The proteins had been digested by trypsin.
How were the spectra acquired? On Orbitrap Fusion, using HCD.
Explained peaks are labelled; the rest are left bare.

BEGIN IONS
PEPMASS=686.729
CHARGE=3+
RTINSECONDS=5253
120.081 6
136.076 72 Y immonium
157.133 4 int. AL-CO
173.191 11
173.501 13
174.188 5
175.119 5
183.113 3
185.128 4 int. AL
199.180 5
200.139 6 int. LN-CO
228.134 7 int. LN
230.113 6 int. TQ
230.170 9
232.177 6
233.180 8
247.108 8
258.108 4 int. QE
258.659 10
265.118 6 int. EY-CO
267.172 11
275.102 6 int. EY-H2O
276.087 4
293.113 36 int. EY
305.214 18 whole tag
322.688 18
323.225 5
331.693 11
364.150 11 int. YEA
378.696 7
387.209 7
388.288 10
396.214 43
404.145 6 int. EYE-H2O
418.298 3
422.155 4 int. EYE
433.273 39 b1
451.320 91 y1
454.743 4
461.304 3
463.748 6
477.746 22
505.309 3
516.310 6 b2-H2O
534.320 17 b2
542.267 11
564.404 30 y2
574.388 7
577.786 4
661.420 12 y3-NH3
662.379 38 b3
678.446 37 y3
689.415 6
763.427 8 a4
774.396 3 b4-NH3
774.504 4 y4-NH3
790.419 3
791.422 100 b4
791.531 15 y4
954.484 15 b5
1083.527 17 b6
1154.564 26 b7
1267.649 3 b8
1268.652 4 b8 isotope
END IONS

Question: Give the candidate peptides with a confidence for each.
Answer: [TMTpro]-QTQEYEALLNIK[TMTpro]
Confidence: very strong, 99%

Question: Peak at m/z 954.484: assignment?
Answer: The peak at m/z 954.484 is b5: the first 5 residues (QTQEY), charge 1+.

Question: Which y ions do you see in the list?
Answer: y1, y2, y3 and y4.